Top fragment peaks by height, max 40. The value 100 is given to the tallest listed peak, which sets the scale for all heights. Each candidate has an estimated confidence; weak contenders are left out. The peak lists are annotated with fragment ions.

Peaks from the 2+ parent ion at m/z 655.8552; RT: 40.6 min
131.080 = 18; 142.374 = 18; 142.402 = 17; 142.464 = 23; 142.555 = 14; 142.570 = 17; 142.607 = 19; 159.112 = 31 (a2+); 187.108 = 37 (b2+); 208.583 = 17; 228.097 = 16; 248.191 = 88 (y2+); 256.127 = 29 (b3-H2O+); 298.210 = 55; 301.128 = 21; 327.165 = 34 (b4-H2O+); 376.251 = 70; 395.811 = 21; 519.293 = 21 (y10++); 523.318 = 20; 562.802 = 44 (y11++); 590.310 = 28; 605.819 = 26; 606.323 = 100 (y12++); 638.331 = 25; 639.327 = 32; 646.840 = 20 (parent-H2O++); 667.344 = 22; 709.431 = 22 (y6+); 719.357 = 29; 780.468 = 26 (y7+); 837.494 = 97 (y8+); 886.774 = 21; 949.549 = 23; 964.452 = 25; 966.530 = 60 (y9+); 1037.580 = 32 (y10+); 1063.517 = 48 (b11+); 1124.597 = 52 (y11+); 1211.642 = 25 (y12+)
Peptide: VSSAEGAAK[Label:2H(4)]EEPK[Label:2H(4)], probability 0.99
Chemical formula: C54H83[2H]8N15O22
Calculated monoisotopic mass: 1309.6965 Da
Matched intensity: 57%
Source protein: Non-histone chromosomal protein HMG-14 (HMGN1, P05114)
Residues: 6-18
Organism: Homo sapiens
Observed mass: 1309.696 Da

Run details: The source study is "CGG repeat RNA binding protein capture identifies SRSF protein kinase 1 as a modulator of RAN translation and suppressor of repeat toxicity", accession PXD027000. Species sampled: Homo sapiens. The study captures proteins bound to CGG repeat RNA inside cells to find regulators of repeat-associated non-AUG (RAN) translation in FXTAS. HEK293T cells were SILAC-labelled, with light cells expressing a PP7-tagged AUG-nLuc control RNA, medium cells a CGG100 repeat RNA and heavy cells a GGGGCC70 repeat RNA. Tagged RNAs were pulled down via FLAG-tagged PP7 coat protein under basal conditions or after thapsigargin-induced stress, in two independent experiments. Triplex SILAC HEK293T, PP7-tagged RNA baits captured with PCP-3xFLAG on M2 FLAG beads; on-bead DTT reduction and trypsin digestion; 50 cm PepMap C18 nano-LC, 180 min gradient; Orbitrap Fusion. Sample details: strain: HEK293T; material: cells; extract: FLAG pull-down of PP7-tagged RNA. Digestion enzyme: trypsin. Note that the data were acquired on Orbitrap Fusion with HCD fragmentation.